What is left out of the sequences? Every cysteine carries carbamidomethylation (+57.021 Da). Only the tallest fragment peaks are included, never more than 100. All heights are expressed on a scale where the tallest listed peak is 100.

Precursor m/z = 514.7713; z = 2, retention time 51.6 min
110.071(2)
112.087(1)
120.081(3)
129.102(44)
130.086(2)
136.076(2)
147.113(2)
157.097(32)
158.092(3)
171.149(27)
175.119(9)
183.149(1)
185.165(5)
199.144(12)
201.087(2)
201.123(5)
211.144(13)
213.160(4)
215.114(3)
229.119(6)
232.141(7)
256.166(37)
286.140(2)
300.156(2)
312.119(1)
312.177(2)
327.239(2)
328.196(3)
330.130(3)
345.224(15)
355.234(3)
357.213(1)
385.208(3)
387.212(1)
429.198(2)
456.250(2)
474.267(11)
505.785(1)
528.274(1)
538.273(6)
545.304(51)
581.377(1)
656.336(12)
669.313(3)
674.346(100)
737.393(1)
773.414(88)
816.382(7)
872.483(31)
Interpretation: VLFMPEHR - highly likely
Mods: none
Formula: C47H73N13O11S
Precursor error: +0.7 ppm
Matched intensity: 8%
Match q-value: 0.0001
Protein match: 4-amino-4-deoxychorismate lyase (GQ588_04875, A0A857DHB6)
Residues: 121-128
Species: Dehalobacter restrictus
Observed mass: 1027.528 Da
Stretches of unproven order: V1-L2, P5-E6
Fragment annotation: 175.119: y1; 816.382: y6; 538.273: y4; 185.165: a2; 213.160: b2; 120.081: immonium F; 158.092: y1-NH3; 669.313: y5; 110.071: immonium H; 312.177: y2; 112.087: immonium R-NH3
Probable second peptide in the scan: GVVVEAELGR/2 at m/z 514.79, with 157.097: b2; 232.141: y2; 256.166: b3; 345.224: y3; 355.234: b4; 474.267: y4; 545.304: y5; 674.346: y6; 773.414: y7; 872.483: y8

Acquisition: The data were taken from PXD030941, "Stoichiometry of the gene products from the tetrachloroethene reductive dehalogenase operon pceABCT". The sample originates from Dehalobacter restrictus. Digested with trypsin. MS2 spectra: HCD, acquired on Orbitrap Exploris 480.